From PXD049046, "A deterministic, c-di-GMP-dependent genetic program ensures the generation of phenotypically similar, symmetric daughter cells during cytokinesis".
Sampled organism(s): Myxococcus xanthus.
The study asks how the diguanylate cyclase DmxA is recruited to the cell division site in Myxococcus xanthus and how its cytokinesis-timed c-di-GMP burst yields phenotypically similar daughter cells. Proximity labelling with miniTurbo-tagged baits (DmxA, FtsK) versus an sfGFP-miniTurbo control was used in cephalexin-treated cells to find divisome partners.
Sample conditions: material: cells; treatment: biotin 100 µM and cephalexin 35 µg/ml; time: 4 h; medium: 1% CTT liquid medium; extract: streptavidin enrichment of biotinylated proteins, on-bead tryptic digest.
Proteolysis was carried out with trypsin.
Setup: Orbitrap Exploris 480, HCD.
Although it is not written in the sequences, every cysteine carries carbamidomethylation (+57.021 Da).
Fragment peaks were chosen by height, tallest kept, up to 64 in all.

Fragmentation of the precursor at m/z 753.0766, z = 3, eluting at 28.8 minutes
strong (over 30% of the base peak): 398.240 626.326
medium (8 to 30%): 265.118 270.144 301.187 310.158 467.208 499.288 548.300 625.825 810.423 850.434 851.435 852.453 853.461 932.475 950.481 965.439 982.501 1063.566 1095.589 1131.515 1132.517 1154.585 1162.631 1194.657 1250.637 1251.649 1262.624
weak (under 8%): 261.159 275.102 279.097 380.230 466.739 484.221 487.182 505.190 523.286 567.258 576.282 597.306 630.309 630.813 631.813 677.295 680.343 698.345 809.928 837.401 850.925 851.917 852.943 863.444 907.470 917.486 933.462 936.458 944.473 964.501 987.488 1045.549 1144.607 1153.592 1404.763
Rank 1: LLKEDTYSIVLEK[Biotin]TPPGK
Reliability: good, 90%
PTMs: biotinylation on K13
Elemental formula: C103H169N23O31S
Monoisotopic mass: 2256.2076 Da
Mass error: +0.2 ppm
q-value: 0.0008
Protein match: tRNA-cytidine(32) 2-sulfurtransferase (ttcA, Q1CZQ8)
Neutral mass: 2256.208 Da
Order not shown by the fragments: L1-Y7, P16-K18
Explained peaks:
- internal TY, 265.118
- y3, 301.187
- y4-H2O, 380.230
- y4, 398.240
- b8-H2O²⁺, 466.739
- internal EK[Biotin], 484.221
- y5, 499.288
- b9-H2O²⁺, 523.286
- y8²⁺, 548.300
- internal LEK[Biotin], 597.306
- y6, 853.461
- b7, 863.444
- b8-H2O, 932.475
- b8-NH3, 933.462
- b8, 950.481
- y7-H2O, 964.501
- y7, 982.501
- b9-H2O, 1045.549
- b9, 1063.566
- y8, 1095.589
- b10, 1162.631
- y9, 1194.657
- b12, 1404.763